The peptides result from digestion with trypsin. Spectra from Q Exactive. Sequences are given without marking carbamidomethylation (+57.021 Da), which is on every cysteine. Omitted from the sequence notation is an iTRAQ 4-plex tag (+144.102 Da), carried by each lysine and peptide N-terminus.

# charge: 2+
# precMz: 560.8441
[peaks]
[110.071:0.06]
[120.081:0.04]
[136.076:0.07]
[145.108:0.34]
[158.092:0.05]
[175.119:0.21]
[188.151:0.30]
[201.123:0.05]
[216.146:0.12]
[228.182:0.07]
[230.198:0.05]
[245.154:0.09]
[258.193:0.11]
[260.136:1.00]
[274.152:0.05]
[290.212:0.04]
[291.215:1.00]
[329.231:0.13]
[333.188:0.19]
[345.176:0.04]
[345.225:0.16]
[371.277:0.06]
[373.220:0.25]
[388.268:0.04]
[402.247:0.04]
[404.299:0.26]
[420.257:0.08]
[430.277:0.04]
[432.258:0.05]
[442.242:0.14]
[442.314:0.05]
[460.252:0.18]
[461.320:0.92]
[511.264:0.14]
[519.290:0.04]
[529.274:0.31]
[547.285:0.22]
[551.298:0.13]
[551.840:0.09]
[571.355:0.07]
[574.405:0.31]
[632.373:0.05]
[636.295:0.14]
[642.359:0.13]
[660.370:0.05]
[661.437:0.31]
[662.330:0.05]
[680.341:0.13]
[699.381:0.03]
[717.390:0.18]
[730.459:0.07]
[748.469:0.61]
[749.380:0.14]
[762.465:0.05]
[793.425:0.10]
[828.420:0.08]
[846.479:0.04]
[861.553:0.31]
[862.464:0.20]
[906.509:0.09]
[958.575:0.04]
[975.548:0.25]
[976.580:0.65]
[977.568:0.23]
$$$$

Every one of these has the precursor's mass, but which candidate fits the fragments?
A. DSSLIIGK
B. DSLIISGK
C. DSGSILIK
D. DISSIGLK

DISSIGLK, option D.

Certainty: 0.99
Explained peaks:
291.215,y1
260.136,b1
461.320,y3
748.469,y6
145.108,cleaved tag
661.437,y5
529.274,b4-H2O
574.405,y4
861.553,y7
404.299,y2
373.220,b2
547.285,b4
717.390,b6
460.252,b3
345.225,a2
442.242,b3-H2O
642.359,b5-H2O
551.840,p-H2O^2
730.459,y6-H2O
432.258,a3
660.370,b5
201.123,internal IS
632.373,a5
519.290,a4
345.176,internal SSIG
699.381,b6-H2O